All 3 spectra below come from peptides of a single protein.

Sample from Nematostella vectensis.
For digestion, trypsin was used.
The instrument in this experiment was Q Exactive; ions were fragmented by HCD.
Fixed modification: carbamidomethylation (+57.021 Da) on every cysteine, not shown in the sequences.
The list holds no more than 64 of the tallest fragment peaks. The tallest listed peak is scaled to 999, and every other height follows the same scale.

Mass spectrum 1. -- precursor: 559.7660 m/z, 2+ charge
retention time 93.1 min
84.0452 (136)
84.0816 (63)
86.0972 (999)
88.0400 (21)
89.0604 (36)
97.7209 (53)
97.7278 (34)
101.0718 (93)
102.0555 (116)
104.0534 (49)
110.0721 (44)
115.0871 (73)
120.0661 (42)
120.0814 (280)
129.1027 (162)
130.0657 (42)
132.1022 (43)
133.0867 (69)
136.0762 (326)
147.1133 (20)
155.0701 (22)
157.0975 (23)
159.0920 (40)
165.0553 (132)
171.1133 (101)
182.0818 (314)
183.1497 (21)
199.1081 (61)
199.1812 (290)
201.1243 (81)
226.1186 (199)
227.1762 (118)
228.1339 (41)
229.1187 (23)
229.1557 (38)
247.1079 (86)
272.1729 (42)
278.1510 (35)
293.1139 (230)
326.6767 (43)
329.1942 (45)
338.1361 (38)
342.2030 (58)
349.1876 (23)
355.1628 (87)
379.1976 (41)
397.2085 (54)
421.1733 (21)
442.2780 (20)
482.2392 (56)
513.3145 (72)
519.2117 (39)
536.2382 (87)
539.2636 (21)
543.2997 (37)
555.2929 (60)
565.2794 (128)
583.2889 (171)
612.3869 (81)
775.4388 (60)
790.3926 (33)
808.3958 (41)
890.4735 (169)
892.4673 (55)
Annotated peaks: 182.0818 [y1 +Y], 536.2382 [y4 +PQE], 199.1081 [b2 +TP], 397.2085 [b4 +PT], 583.2889 [b5 +W], 808.3958 [b7 +PQ], 293.1139 [y2-H2O], 421.1733 [y3-H2O], 519.2117 [y4-NH3], 278.1510 [b3-H2O], 379.1976 [b4-H2O], 565.2794 [b5-H2O], 790.3926 [b7-H2O], 171.1133 [a2], 555.2929 [a5], 355.1628 [int(PQE)], 482.2392 [int(PPTW)], 84.0452 [imm. E-H2O], 101.0718 [imm. Q], 102.0555 [imm. E], 136.0762 [imm. Y], 159.0920 [imm. W]
Best hit: TPPTWPQEY (confidence 0.99)

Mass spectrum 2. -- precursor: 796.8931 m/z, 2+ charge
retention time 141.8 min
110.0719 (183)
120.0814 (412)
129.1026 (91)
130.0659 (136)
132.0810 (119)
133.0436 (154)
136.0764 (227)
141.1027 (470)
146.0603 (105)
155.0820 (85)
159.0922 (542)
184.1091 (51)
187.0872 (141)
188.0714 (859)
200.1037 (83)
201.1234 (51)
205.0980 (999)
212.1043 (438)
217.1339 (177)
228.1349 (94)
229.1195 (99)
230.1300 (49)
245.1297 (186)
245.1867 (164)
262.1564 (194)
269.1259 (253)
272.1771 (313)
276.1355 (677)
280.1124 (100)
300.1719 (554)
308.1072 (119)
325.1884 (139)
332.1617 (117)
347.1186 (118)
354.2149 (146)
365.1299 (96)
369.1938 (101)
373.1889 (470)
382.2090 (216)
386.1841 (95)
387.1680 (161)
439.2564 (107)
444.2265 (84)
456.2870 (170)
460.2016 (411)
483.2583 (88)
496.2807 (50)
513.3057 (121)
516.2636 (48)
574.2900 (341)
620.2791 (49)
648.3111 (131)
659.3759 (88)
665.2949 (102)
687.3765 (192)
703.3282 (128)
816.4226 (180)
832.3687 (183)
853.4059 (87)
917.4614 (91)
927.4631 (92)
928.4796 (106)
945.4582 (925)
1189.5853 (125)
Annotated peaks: 205.0980 [y1 +W], 276.1355 [y2 +A], 648.3111 [y5 +PFQ], 574.2900 [b5], 687.3765 [b6 +I], 816.4226 [b7 +E], 945.4582 [b8 +E], 1189.5853 [b10 +PF], 187.0872 [y1-H2O], 386.1841 [y3-H2O], 387.1680 [y3-NH3], 927.4631 [b8-H2O], 659.3759 [a6], 917.4614 [a8], 332.1617 [int(PYA)], 373.1889 [int(PFQ)], 444.2265 [int(PFQA)], 703.3282 [int(PYAEIE)], 120.0814 [imm. F], 136.0764 [imm. Y], 159.0922 [imm. W]
Best hit: LPYAEIEEPFQAW (confidence 0.99)

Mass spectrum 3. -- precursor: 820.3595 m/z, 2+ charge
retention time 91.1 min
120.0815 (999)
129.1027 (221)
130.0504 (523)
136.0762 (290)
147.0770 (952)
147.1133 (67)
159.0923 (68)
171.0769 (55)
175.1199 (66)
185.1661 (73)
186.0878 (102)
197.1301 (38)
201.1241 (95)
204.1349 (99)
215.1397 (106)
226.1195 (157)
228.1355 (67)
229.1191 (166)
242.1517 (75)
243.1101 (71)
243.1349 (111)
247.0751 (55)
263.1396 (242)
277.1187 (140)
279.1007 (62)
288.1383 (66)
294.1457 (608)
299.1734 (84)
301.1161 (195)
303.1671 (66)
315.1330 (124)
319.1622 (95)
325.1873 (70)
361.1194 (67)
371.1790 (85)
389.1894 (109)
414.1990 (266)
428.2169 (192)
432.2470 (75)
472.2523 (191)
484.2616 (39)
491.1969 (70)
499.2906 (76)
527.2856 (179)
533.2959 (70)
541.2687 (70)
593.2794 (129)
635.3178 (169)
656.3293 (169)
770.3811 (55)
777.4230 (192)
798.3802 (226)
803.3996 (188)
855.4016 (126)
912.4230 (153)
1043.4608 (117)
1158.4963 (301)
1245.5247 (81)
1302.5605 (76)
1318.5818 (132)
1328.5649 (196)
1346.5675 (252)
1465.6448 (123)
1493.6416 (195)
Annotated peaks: 147.0770 [y1 +Q], 294.1457 [y2 +F], 472.2523 [b4], 635.3178 [b5 +Y], 798.3802 [b6 +Y], 855.4016 [b7 +G], 912.4230 [b8 +G], 1043.4608 [b9 +M], 1158.4963 [b10 +D], 1245.5247 [b11 +S], 1346.5675 [b12 +T], 1493.6416 [b13 +F], 130.0504 [y1-NH3], 277.1187 [y2-NH3], 1328.5649 [b12-H2O], 770.3811 [a6], 1318.5818 [a12], 1465.6448 [a13], 201.1241 [int(ID-CO)], 229.1191 [int(ID)], 247.0751 [int(MD)], 279.1007 [int(DY)], 361.1194 [int(GGMD)], 120.0815 [imm. F], 136.0762 [imm. Y]
Best hit: SRIDYYGGMDSTFQ (confidence 0.99)

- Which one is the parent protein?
  Counting factor associated protein D (NEMVEDRAFT_v1g185623, A7S4P4).

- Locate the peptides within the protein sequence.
  TPPTWPQEY (26-34), LPYAEIEEPFQAW (42-54), SRIDYYGGMDSTFQ (62-75).

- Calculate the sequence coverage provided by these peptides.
  7% of the protein: 36 of 548 residues.